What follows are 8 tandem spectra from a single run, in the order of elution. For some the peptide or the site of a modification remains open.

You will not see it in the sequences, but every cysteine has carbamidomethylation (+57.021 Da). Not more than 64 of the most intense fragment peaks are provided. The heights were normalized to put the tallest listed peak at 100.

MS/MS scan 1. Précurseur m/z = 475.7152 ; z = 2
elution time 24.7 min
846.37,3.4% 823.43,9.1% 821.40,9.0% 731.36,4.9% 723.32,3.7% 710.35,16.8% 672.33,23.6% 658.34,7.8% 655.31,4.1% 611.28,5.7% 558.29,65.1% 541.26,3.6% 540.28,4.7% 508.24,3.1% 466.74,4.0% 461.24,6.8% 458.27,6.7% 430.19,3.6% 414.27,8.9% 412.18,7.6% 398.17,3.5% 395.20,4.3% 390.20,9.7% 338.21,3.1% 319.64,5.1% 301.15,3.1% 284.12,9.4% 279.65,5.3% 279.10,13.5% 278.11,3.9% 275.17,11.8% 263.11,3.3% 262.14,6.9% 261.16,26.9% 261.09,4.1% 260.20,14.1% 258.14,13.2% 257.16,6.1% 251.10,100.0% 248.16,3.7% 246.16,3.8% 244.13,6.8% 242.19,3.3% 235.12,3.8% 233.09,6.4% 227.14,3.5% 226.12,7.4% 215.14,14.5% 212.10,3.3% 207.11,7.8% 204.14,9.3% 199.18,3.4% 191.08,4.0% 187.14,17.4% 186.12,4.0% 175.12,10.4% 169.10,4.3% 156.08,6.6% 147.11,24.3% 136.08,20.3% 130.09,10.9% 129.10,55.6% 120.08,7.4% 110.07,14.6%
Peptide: DYNPADQK - near certain, 99%
PTMs: none
Molecular formula: C40H59N11O16
Theoretical neutral mass: 949.4141 Da
Share of listed intensity explained: 59%
Protein's organism: Danio rerio
Measured neutral mass: 949.416 Da
Order not fixed by the main ion series: D1-Y2
Peak labels:
846.37,3.4%[?] 823.43,9.1%[?] 821.40,9.0%[?] 731.36,4.9%[?] 723.32,3.7%[?] 710.35,16.8%[?] 672.33,23.6%[y6] 658.34,7.8%[?] 655.31,4.1%[y6-NH3] 611.28,5.7%[?] 558.29,65.1%[y5] 541.26,3.6%[y5-NH3] 540.28,4.7%[y5-H2O] 508.24,3.1%[?] 466.74,4.0%[?] 461.24,6.8%[y4] 458.27,6.7%[?] 430.19,3.6%[?] 414.27,8.9%[?] 412.18,7.6%[int(PADQ)] 398.17,3.5%[int(NPAD)] 395.20,4.3%[?] 390.20,9.7%[y3] 338.21,3.1%[?] 319.64,5.1%[?] 301.15,3.1%[?] 284.12,9.4%[int(PAD)] 279.65,5.3%[y5²⁺] 279.10,13.5%[b2] 278.11,3.9%[int(YN)] 275.17,11.8%[y2] 263.11,3.3%[?] 262.14,6.9%[?] 261.16,26.9%[?] 261.09,4.1%[b2-H2O] 260.20,14.1%[?] 258.14,13.2%[y2-NH3] 257.16,6.1%[y2-H2O] 251.10,100.0%[a2] 248.16,3.7%[?] 246.16,3.8%[?] 244.13,6.8%[?] 242.19,3.3%[?] 235.12,3.8%[?] 233.09,6.4%[?] 227.14,3.5%[?] 226.12,7.4%[?] 215.14,14.5%[?] 212.10,3.3%[int(NP)] 207.11,7.8%[?] 204.14,9.3%[?] 199.18,3.4%[?] 191.08,4.0%[?] 187.14,17.4%[?] 186.12,4.0%[?] 175.12,10.4%[?] 169.10,4.3%[int(PA)] 156.08,6.6%[?] 147.11,24.3%[y1] 136.08,20.3%[Imm-Y] 130.09,10.9%[y1-NH3] 129.10,55.6%[y1-H2O] 120.08,7.4%[?] 110.07,14.6%[?]

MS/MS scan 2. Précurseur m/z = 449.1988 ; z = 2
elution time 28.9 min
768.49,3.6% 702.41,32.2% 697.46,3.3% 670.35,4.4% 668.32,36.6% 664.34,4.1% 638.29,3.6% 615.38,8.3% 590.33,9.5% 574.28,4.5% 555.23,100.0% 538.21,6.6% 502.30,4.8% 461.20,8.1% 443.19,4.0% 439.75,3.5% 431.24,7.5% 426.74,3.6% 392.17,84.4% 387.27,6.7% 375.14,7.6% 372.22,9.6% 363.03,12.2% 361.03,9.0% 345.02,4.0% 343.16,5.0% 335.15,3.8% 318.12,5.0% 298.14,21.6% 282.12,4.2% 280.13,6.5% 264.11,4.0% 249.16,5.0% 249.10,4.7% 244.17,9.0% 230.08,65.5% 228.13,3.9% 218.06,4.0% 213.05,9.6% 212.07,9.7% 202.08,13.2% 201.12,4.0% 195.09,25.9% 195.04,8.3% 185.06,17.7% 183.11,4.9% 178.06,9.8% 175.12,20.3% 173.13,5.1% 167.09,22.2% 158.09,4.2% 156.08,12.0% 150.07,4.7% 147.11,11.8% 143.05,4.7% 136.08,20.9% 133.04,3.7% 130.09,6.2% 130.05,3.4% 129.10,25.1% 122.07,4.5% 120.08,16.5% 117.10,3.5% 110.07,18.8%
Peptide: DNLYGCR - near certain, 99%
PTMs: only the fixed ones
Molecular formula: C36H56N12O13S
Theoretical neutral mass: 896.3811 Da
Share of listed intensity explained: 50%
Protein's organism: Danio rerio
Measured neutral mass: 896.383 Da
Order not fixed by the main ion series: D1-N2
Peak labels:
768.49,3.6%[?] 702.41,32.2%[?] 697.46,3.3%[?] 670.35,4.4%[?] 668.32,36.6%[y5] 664.34,4.1%[?] 638.29,3.6%[?] 615.38,8.3%[?] 590.33,9.5%[?] 574.28,4.5%[?] 555.23,100.0%[y4] 538.21,6.6%[y4-NH3] 502.30,4.8%[?] 461.20,8.1%[?] 443.19,4.0%[?] 439.75,3.5%[?] 431.24,7.5%[?] 426.74,3.6%[?] 392.17,84.4%[y3] 387.27,6.7%[?] 375.14,7.6%[y3-NH3] 372.22,9.6%[?] 363.03,12.2%[?] 361.03,9.0%[?] 345.02,4.0%[?] 343.16,5.0%[b3] 335.15,3.8%[y2] 318.12,5.0%[y2-NH3] 298.14,21.6%[?] 282.12,4.2%[?] 280.13,6.5%[?] 264.11,4.0%[?] 249.16,5.0%[?] 249.10,4.7%[?] 244.17,9.0%[?] 230.08,65.5%[b2] 228.13,3.9%[int(NL)] 218.06,4.0%[int(GC)] 213.05,9.6%[b2-NH3] 212.07,9.7%[b2-H2O] 202.08,13.2%[a2] 201.12,4.0%[?] 195.09,25.9%[?] 195.04,8.3%[?] 185.06,17.7%[?] 183.11,4.9%[?] 178.06,9.8%[?] 175.12,20.3%[y1] 173.13,5.1%[?] 167.09,22.2%[?] 158.09,4.2%[y1-NH3] 156.08,12.0%[?] 150.07,4.7%[?] 147.11,11.8%[?] 143.05,4.7%[?] 136.08,20.9%[Imm-Y] 133.04,3.7%[Imm-C(cam)] 130.09,6.2%[?] 130.05,3.4%[?] 129.10,25.1%[?] 122.07,4.5%[?] 120.08,16.5%[?] 117.10,3.5%[?] 110.07,18.8%[?]

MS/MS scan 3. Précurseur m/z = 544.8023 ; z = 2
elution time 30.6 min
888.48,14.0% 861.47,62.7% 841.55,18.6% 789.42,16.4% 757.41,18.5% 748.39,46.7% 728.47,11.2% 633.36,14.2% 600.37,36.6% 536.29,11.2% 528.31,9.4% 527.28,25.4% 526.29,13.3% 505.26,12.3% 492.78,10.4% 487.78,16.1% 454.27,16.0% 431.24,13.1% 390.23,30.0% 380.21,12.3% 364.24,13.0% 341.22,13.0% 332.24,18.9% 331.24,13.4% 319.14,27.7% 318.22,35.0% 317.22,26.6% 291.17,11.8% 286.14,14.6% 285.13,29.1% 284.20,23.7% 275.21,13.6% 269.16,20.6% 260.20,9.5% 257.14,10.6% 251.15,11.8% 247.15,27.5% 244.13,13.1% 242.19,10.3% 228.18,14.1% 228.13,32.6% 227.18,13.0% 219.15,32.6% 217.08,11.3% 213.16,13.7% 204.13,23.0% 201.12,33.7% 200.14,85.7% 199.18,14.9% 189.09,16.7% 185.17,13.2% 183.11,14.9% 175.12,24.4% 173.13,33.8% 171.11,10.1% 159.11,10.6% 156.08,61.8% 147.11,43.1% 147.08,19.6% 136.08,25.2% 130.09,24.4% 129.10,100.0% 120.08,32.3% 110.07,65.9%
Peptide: NLLDKDVGSK - near certain, 99%
PTMs: none
Molecular formula: C46H81N13O17
Theoretical neutral mass: 1087.5873 Da
Share of listed intensity explained: 35%
Protein's organism: Danio rerio
Measured neutral mass: 1087.590 Da
Order not fixed by the main ion series: G8-S9
Peak labels:
888.48,14.0%[?] 861.47,62.7%[y8] 841.55,18.6%[?] 789.42,16.4%[?] 757.41,18.5%[?] 748.39,46.7%[y7] 728.47,11.2%[?] 633.36,14.2%[y6] 600.37,36.6%[?] 536.29,11.2%[prec-NH3²⁺] 528.31,9.4%[?] 527.28,25.4%[?] 526.29,13.3%[?] 505.26,12.3%[y5] 492.78,10.4%[?] 487.78,16.1%[y9²⁺] 454.27,16.0%[?] 431.24,13.1%[y8²⁺] 390.23,30.0%[y4] 380.21,12.3%[?] 364.24,13.0%[?] 341.22,13.0%[b3] 332.24,18.9%[?] 331.24,13.4%[?] 319.14,27.7%[?] 318.22,35.0%[?] 317.22,26.6%[?] 291.17,11.8%[y3] 286.14,14.6%[?] 285.13,29.1%[?] 284.20,23.7%[?] 275.21,13.6%[?] 269.16,20.6%[?] 260.20,9.5%[?] 257.14,10.6%[?] 251.15,11.8%[?] 247.15,27.5%[?] 244.13,13.1%[y5-H2O²⁺] 242.19,10.3%[?] 228.18,14.1%[?] 228.13,32.6%[b2] 227.18,13.0%[?] 219.15,32.6%[?] 217.08,11.3%[?] 213.16,13.7%[?] 204.13,23.0%[?] 201.12,33.7%[?] 200.14,85.7%[a2] 199.18,14.9%[?] 189.09,16.7%[?] 185.17,13.2%[?] 183.11,14.9%[?] 175.12,24.4%[?] 173.13,33.8%[?] 171.11,10.1%[?] 159.11,10.6%[?] 156.08,61.8%[?] 147.11,43.1%[y1] 147.08,19.6%[?] 136.08,25.2%[?] 130.09,24.4%[y1-NH3] 129.10,100.0%[y1-H2O] 120.08,32.3%[?] 110.07,65.9%[?]

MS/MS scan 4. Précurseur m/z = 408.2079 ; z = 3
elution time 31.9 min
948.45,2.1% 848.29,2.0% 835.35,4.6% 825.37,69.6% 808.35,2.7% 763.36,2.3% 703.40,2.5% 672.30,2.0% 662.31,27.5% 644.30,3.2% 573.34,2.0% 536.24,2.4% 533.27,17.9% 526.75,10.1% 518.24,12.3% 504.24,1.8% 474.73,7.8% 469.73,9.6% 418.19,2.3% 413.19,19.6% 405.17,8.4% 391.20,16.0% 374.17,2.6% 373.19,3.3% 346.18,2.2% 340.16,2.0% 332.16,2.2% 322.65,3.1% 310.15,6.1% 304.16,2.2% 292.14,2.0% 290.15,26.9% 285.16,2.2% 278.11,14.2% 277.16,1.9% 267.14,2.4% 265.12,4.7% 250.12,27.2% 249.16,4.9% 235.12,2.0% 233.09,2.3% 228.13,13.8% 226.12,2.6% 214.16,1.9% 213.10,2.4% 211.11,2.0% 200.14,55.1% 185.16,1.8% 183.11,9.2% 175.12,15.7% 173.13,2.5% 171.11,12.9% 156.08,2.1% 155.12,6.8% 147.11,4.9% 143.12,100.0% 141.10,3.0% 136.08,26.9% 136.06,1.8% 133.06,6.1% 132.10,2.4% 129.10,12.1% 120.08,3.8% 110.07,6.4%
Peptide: GLNIYEKDDR - near certain, 99%
PTMs: none
Molecular formula: C52H83N15O19
Theoretical neutral mass: 1221.5990 Da
Share of listed intensity explained: 73%
Protein's organism: Danio rerio
Measured neutral mass: 1221.602 Da
Order not fixed by the main ion series: G1-L2
Peak labels:
948.45,2.1%[?] 848.29,2.0%[?] 835.35,4.6%[?] 825.37,69.6%[y6] 808.35,2.7%[y6-NH3] 763.36,2.3%[?] 703.40,2.5%[?] 672.30,2.0%[?] 662.31,27.5%[y5] 644.30,3.2%[y5-H2O] 573.34,2.0%[?] 536.24,2.4%[int(YEKD)] 533.27,17.9%[y4] 526.75,10.1%[y8²⁺] 518.24,12.3%[y8-NH3²⁺] 504.24,1.8%[?] 474.73,7.8%[?] 469.73,9.6%[y7²⁺] 418.19,2.3%[?] 413.19,19.6%[y6²⁺] 405.17,8.4%[y3] 391.20,16.0%[int(NIY)] 374.17,2.6%[?] 373.19,3.3%[?] 346.18,2.2%[?] 340.16,2.0%[?] 332.16,2.2%[?] 322.65,3.1%[y5-H2O²⁺] 310.15,6.1%[?] 304.16,2.2%[?] 292.14,2.0%[?] 290.15,26.9%[y2] 285.16,2.2%[b3] 278.11,14.2%[?] 277.16,1.9%[int(IY)] 267.14,2.4%[y4²⁺] 265.12,4.7%[?] 250.12,27.2%[?] 249.16,4.9%[int(IY-CO)] 235.12,2.0%[?] 233.09,2.3%[?] 228.13,13.8%[int(LN)] 226.12,2.6%[?] 214.16,1.9%[?] 213.10,2.4%[?] 211.11,2.0%[?] 200.14,55.1%[int(LN-CO)] 185.16,1.8%[?] 183.11,9.2%[?] 175.12,15.7%[y1] 173.13,2.5%[?] 171.11,12.9%[b2] 156.08,2.1%[?] 155.12,6.8%[?] 147.11,4.9%[?] 143.12,100.0%[a2] 141.10,3.0%[?] 136.08,26.9%[Imm-Y] 136.06,1.8%[?] 133.06,6.1%[?] 132.10,2.4%[?] 129.10,12.1%[?] 120.08,3.8%[?] 110.07,6.4%[?]

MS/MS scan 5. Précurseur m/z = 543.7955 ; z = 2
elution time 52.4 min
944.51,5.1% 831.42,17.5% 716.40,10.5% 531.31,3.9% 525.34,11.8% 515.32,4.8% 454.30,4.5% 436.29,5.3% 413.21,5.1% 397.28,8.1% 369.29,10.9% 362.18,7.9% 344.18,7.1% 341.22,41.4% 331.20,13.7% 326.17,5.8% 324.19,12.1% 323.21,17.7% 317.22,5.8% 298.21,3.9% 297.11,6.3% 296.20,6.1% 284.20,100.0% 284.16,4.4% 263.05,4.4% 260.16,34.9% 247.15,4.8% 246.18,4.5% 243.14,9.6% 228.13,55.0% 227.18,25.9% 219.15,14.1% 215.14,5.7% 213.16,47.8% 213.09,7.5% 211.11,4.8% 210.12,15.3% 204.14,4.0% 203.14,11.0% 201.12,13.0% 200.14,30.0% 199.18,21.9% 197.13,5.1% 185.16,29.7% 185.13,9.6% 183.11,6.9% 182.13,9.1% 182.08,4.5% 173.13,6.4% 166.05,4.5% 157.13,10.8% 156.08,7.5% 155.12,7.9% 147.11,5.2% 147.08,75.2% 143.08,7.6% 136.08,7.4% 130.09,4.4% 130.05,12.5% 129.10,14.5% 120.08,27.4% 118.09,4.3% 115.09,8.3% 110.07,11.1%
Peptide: AALDANGLDVK - very likely, 85%
PTMs: none
Molecular formula: C46H79N13O17
Theoretical neutral mass: 1085.5717 Da
Share of listed intensity explained: 10%
Protein's organism: Danio rerio
Measured neutral mass: 1085.576 Da
Order not fixed by the main ion series: A5-N6, G7-D9
Peak labels:
944.51,5.1%[y9] 831.42,17.5%[y8] 716.40,10.5%[y7] 531.31,3.9%[y5] 525.34,11.8%[?] 515.32,4.8%[?] 454.30,4.5%[?] 436.29,5.3%[?] 413.21,5.1%[?] 397.28,8.1%[?] 369.29,10.9%[?] 362.18,7.9%[?] 344.18,7.1%[y3-NH3] 341.22,41.4%[?] 331.20,13.7%[?] 326.17,5.8%[?] 324.19,12.1%[?] 323.21,17.7%[?] 317.22,5.8%[?] 298.21,3.9%[?] 297.11,6.3%[?] 296.20,6.1%[?] 284.20,100.0%[?] 284.16,4.4%[?] 263.05,4.4%[?] 260.16,34.9%[?] 247.15,4.8%[?] 246.18,4.5%[y2] 243.14,9.6%[?] 228.13,55.0%[?] 227.18,25.9%[?] 219.15,14.1%[?] 215.14,5.7%[?] 213.16,47.8%[?] 213.09,7.5%[?] 211.11,4.8%[?] 210.12,15.3%[?] 204.14,4.0%[?] 203.14,11.0%[?] 201.12,13.0%[?] 200.14,30.0%[?] 199.18,21.9%[?] 197.13,5.1%[?] 185.16,29.7%[?] 185.13,9.6%[?] 183.11,6.9%[?] 182.13,9.1%[?] 182.08,4.5%[?] 173.13,6.4%[?] 166.05,4.5%[?] 157.13,10.8%[?] 156.08,7.5%[?] 155.12,7.9%[?] 147.11,5.2%[y1] 147.08,75.2%[?] 143.08,7.6%[b2] 136.08,7.4%[?] 130.09,4.4%[y1-NH3] 130.05,12.5%[?] 129.10,14.5%[y1-H2O] 120.08,27.4%[?] 118.09,4.3%[?] 115.09,8.3%[a2] 110.07,11.1%[?]

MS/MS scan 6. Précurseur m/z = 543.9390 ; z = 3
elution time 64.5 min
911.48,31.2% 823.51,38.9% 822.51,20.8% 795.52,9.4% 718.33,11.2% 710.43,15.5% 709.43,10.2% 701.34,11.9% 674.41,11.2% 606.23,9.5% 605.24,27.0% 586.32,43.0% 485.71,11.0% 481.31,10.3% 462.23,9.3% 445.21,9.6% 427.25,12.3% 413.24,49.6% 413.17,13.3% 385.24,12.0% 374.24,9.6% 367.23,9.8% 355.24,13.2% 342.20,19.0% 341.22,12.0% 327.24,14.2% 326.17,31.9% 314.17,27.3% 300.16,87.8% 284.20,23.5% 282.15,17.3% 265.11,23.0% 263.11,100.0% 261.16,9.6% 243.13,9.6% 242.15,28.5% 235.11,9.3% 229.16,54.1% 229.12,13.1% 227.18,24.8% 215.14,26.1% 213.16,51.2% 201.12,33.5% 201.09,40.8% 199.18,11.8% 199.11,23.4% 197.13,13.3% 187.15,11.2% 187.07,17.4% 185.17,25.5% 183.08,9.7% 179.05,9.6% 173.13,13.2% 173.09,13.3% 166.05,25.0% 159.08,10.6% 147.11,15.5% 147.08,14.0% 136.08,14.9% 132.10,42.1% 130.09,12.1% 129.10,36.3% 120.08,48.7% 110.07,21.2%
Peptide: DKSNCLPLDPDLNK via the M+1 peak - very likely, 90%
PTMs: only the fixed ones
Molecular formula: C68H113N19O25S
Theoretical neutral mass: 1627.7876 Da
Share of listed intensity explained: 15%
Protein's organism: Danio rerio
Measured neutral mass: 1628.795 Da (M+1 peak)
Order not fixed by the main ion series: D1-N4, P7-L8, P10-D11
Peak labels:
911.48,31.2%[y8] 823.51,38.9%[?] 822.51,20.8%[?] 795.52,9.4%[?] 718.33,11.2%[b6] 710.43,15.5%[?] 709.43,10.2%[?] 701.34,11.9%[y6] 674.41,11.2%[?] 606.23,9.5%[?] 605.24,27.0%[b5] 586.32,43.0%[y5] 485.71,11.0%[?] 481.31,10.3%[?] 462.23,9.3%[?] 445.21,9.6%[b4] 427.25,12.3%[?] 413.24,49.6%[?] 413.17,13.3%[?] 385.24,12.0%[?] 374.24,9.6%[y3] 367.23,9.8%[?] 355.24,13.2%[?] 342.20,19.0%[?] 341.22,12.0%[?] 327.24,14.2%[?] 326.17,31.9%[?] 314.17,27.3%[?] 300.16,87.8%[?] 284.20,23.5%[?] 282.15,17.3%[?] 265.11,23.0%[?] 263.11,100.0%[?] 261.16,9.6%[y2] 243.13,9.6%[?] 242.15,28.5%[?] 235.11,9.3%[?] 229.16,54.1%[?] 229.12,13.1%[?] 227.18,24.8%[?] 215.14,26.1%[?] 213.16,51.2%[?] 201.12,33.5%[?] 201.09,40.8%[?] 199.18,11.8%[?] 199.11,23.4%[?] 197.13,13.3%[?] 187.15,11.2%[?] 187.07,17.4%[?] 185.17,25.5%[?] 183.08,9.7%[?] 179.05,9.6%[?] 173.13,13.2%[?] 173.09,13.3%[?] 166.05,25.0%[?] 159.08,10.6%[?] 147.11,15.5%[y1] 147.08,14.0%[?] 136.08,14.9%[?] 132.10,42.1%[?] 130.09,12.1%[y1-NH3] 129.10,36.3%[y1-H2O] 120.08,48.7%[?] 110.07,21.2%[?]

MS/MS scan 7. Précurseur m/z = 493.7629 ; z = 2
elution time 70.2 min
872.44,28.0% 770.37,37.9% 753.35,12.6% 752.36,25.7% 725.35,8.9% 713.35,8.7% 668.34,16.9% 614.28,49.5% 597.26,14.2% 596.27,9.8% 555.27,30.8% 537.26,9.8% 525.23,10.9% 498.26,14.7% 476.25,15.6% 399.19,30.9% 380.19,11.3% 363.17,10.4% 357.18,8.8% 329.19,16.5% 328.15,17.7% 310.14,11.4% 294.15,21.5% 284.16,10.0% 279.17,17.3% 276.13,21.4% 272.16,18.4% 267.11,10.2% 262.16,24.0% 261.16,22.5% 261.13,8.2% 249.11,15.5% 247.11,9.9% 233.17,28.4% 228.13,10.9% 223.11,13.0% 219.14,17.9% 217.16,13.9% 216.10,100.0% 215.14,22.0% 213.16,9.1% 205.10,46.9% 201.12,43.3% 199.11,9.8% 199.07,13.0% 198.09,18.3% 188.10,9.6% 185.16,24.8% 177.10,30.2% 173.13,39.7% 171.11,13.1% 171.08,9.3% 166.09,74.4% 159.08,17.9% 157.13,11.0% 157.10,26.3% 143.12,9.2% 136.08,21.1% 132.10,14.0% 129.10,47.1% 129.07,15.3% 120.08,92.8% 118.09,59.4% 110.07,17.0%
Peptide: TNPTEAVGVV - near certain, 99%
PTMs: none
Molecular formula: C42H71N11O16
Theoretical neutral mass: 985.5080 Da
Share of listed intensity explained: 32%
Protein's organism: Danio rerio
Measured neutral mass: 985.511 Da
Order not fixed by the main ion series: T1-N2, P3-A6
Peak labels:
872.44,28.0%[?] 770.37,37.9%[b8] 753.35,12.6%[?] 752.36,25.7%[b8-H2O] 725.35,8.9%[?] 713.35,8.7%[b7] 668.34,16.9%[?] 614.28,49.5%[b6] 597.26,14.2%[b6-NH3] 596.27,9.8%[b6-H2O] 555.27,30.8%[?] 537.26,9.8%[?] 525.23,10.9%[b5-H2O] 498.26,14.7%[int(PTEAV)] 476.25,15.6%[?] 399.19,30.9%[int(PTEA)] 380.19,11.3%[?] 363.17,10.4%[?] 357.18,8.8%[int(EAVG)] 329.19,16.5%[?] 328.15,17.7%[int(PTE)] 310.14,11.4%[int(PTE-H2O)] 294.15,21.5%[?] 284.16,10.0%[?] 279.17,17.3%[?] 276.13,21.4%[?] 272.16,18.4%[?] 267.11,10.2%[?] 262.16,24.0%[?] 261.16,22.5%[?] 261.13,8.2%[?] 249.11,15.5%[?] 247.11,9.9%[?] 233.17,28.4%[?] 228.13,10.9%[int(AVG)] 223.11,13.0%[?] 219.14,17.9%[?] 217.16,13.9%[y2] 216.10,100.0%[b2] 215.14,22.0%[?] 213.16,9.1%[?] 205.10,46.9%[?] 201.12,43.3%[?] 199.11,9.8%[?] 199.07,13.0%[b2-NH3] 198.09,18.3%[b2-H2O] 188.10,9.6%[a2] 185.16,24.8%[?] 177.10,30.2%[?] 173.13,39.7%[?] 171.11,13.1%[?] 171.08,9.3%[?] 166.09,74.4%[?] 159.08,17.9%[?] 157.13,11.0%[?] 157.10,26.3%[?] 143.12,9.2%[?] 136.08,21.1%[?] 132.10,14.0%[?] 129.10,47.1%[?] 129.07,15.3%[?] 120.08,92.8%[?] 118.09,59.4%[y1] 110.07,17.0%[?]

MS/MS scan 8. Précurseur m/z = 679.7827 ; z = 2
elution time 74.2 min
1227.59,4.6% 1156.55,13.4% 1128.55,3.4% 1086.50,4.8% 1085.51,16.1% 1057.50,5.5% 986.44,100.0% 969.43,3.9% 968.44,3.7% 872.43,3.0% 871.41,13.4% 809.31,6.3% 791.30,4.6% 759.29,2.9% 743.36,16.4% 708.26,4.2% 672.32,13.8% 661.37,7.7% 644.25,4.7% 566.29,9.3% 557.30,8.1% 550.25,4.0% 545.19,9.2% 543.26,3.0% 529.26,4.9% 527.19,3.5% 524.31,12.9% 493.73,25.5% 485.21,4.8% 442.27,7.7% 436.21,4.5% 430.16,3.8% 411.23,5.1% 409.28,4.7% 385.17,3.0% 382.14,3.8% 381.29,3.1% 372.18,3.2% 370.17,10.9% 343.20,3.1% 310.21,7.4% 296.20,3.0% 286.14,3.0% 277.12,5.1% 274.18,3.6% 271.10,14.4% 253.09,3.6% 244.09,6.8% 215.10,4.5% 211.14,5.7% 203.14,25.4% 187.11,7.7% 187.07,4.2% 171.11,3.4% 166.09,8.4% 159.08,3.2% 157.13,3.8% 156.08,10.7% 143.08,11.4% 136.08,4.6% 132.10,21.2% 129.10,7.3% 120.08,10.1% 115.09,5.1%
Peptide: EHDYYTPTGEF - likely, 80%
Measured neutral mass: 1357.551 Da
Peak labels:
1227.59,4.6%[?] 1156.55,13.4%[?] 1128.55,3.4%[?] 1086.50,4.8%[?] 1085.51,16.1%[?] 1057.50,5.5%[?] 986.44,100.0%[?] 969.43,3.9%[?] 968.44,3.7%[?] 872.43,3.0%[?] 871.41,13.4%[?] 809.31,6.3%[b6] 791.30,4.6%[b6-H2O] 759.29,2.9%[?] 743.36,16.4%[?] 708.26,4.2%[b5] 672.32,13.8%[?] 661.37,7.7%[?] 644.25,4.7%[?] 566.29,9.3%[?] 557.30,8.1%[?] 550.25,4.0%[y5] 545.19,9.2%[b4] 543.26,3.0%[?] 529.26,4.9%[?] 527.19,3.5%[b4-H2O] 524.31,12.9%[?] 493.73,25.5%[?] 485.21,4.8%[?] 442.27,7.7%[?] 436.21,4.5%[?] 430.16,3.8%[?] 411.23,5.1%[?] 409.28,4.7%[?] 385.17,3.0%[?] 382.14,3.8%[b3] 381.29,3.1%[?] 372.18,3.2%[?] 370.17,10.9%[?] 343.20,3.1%[?] 310.21,7.4%[?] 296.20,3.0%[?] 286.14,3.0%[?] 277.12,5.1%[y2-H2O] 274.18,3.6%[?] 271.10,14.4%[?] 253.09,3.6%[?] 244.09,6.8%[?] 215.10,4.5%[?] 211.14,5.7%[?] 203.14,25.4%[?] 187.11,7.7%[?] 187.07,4.2%[?] 171.11,3.4%[?] 166.09,8.4%[y1] 159.08,3.2%[?] 157.13,3.8%[?] 156.08,10.7%[?] 143.08,11.4%[?] 136.08,4.6%[Imm-Y] 132.10,21.2%[?] 129.10,7.3%[?] 120.08,10.1%[Imm-F] 115.09,5.1%[?]

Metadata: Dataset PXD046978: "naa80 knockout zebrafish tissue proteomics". The sample under study is from Danio rerio. Tissue lysis in NP-40 buffer, reduction/alkylation, protein aggregation capture on magnetic beads, trypsin/LysC digestion, C18 desalting; nanoLC 50 cm C18, 195 min gradient, Orbitrap Exploris 480 DDA Top15 HCD. Sample conditions: material: gut; genotype: wild type. Enzyme: trypsin. Instrument: Orbitrap Exploris 480, HCD.